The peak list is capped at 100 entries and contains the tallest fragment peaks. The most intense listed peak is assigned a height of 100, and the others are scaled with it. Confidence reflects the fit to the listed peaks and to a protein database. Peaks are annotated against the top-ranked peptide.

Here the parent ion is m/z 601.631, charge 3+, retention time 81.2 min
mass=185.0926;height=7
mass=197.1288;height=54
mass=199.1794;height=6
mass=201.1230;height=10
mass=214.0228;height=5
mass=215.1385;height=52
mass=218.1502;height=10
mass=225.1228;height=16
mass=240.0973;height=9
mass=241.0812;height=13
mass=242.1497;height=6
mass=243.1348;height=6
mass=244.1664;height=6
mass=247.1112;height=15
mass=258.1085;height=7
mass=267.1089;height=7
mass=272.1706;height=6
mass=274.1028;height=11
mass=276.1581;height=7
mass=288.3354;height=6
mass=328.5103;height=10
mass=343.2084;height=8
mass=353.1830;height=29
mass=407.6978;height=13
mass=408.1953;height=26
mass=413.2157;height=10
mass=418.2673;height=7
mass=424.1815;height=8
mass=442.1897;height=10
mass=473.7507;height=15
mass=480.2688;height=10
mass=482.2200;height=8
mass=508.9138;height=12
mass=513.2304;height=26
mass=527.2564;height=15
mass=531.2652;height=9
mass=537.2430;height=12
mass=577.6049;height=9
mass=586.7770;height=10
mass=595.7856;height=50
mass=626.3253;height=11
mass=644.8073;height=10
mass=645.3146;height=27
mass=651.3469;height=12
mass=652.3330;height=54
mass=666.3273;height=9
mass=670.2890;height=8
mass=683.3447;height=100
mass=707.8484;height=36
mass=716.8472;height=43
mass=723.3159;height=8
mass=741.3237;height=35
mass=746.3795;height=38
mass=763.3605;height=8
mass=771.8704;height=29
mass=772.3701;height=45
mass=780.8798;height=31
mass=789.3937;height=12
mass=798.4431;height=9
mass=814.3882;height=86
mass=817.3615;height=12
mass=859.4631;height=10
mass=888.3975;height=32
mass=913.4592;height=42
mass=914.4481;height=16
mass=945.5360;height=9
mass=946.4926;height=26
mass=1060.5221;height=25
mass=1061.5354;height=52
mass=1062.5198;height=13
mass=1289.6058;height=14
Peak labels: 276.1581 -> y2 +EK, 746.3795 -> y6, 859.4631 -> y7 +L, 946.4926 -> y8 +S, 473.7507 -> y8 2+, 1061.5354 -> y9 +D, 531.2652 -> y9 2+, 595.7856 -> y10 2+ +Q[Deamidated], 652.3330 -> y11 2+ +L, 716.8472 -> y12 2+ +E, 780.8798 -> y13 2+ +Q, 243.1348 -> b2 +EL, 586.7770 -> y10-H2O 2+, 707.8484 -> y12-H2O 2+, 771.8704 -> y13-H2O 2+, 772.3701 -> y13-NH3 2+, 225.1228 -> b2-H2O, 353.1830 -> b3-H2O, 482.2200 -> b4-H2O, 215.1385 -> a2
Leading candidate: ELQELQ[Deamidated]DSLNAEREK, very high, 99%
Modifications: deamidation on Q6
Formula: C74H123N21O31
Monoisotopic mass: 1801.8694 Da
Share of listed intensity explained: 40%
Species: Homo sapiens
Residues whose order the peaks leave open: E1-L2, N10-R13, E14-K15

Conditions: Sample: Homo sapiens. Conditions of this sample: run type: fraction series; material: cell lysate tryptic digest; method: 2D SCX-RP UHPLC-MS/MS, long gradients; fraction: SCX 50 mM salt step. Cleavage enzyme: trypsin. The peptide ions were fragmented by HCD.